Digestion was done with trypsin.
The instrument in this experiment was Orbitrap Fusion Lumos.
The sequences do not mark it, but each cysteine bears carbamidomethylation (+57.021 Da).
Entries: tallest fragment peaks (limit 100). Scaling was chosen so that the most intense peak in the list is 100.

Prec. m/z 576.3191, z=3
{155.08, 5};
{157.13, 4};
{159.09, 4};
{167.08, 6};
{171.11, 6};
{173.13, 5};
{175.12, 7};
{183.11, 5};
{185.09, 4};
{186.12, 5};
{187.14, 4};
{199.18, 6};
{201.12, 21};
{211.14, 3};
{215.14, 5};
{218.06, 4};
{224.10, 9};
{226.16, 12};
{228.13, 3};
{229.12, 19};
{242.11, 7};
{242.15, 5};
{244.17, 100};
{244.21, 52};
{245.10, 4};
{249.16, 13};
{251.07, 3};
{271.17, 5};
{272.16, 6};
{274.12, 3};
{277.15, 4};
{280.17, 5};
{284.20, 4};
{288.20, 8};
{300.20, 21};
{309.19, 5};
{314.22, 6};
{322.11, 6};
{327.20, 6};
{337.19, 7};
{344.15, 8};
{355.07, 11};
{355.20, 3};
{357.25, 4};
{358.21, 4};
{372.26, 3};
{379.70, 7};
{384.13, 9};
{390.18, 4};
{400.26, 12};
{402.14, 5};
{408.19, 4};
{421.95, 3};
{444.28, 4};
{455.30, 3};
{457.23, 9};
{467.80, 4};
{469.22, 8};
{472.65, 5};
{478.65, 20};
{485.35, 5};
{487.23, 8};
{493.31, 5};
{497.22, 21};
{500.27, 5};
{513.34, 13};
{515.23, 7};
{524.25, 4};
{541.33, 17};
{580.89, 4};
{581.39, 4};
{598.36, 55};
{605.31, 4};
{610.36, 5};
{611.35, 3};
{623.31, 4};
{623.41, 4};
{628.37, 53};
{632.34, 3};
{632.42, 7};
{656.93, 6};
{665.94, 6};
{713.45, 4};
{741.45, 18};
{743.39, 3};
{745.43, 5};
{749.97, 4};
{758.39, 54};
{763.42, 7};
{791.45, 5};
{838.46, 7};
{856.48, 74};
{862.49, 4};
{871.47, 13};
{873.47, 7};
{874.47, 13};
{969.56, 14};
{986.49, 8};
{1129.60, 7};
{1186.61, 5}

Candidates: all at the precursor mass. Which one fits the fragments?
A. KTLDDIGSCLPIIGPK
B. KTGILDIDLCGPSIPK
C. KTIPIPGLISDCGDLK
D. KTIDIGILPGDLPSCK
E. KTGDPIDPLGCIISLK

B, i.e. KTGILDIDLCGPSIPK.

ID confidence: confident
Annotated peaks:
244.17 y2
856.48 b8
598.36 y6
758.39 y7
628.37 b6
201.12 int(SI)
229.12 int(LD)
741.45 b7
541.33 y5
969.56 b9
513.34 b5
871.47 y8
226.16 y2-H2O
400.26 b4
224.10 int(GPS-H2O)
457.23 int(LDID)
986.49 y9
344.15 int(DID)
242.11 int(GPS)
379.70 y7^2
838.46 b8-H2O
1129.60 b10
272.16 int(TGI)
171.11 int(GI)
167.08 int(PS-H2O)
610.36 b6-H2O
1186.61 b11
271.17 y5^2
155.08 int(GP)
183.11 int(SI-H2O)
402.14 int(CGPS)
485.35 a5
173.13 int(SI-CO)
357.25 y3
218.06 int(CG)
713.45 a7
284.20 int(GIL)
185.09 int(PS)
444.28 y4
274.12 int(LC)
372.26 a4
211.14 int(IP)
355.20 int(GPSI)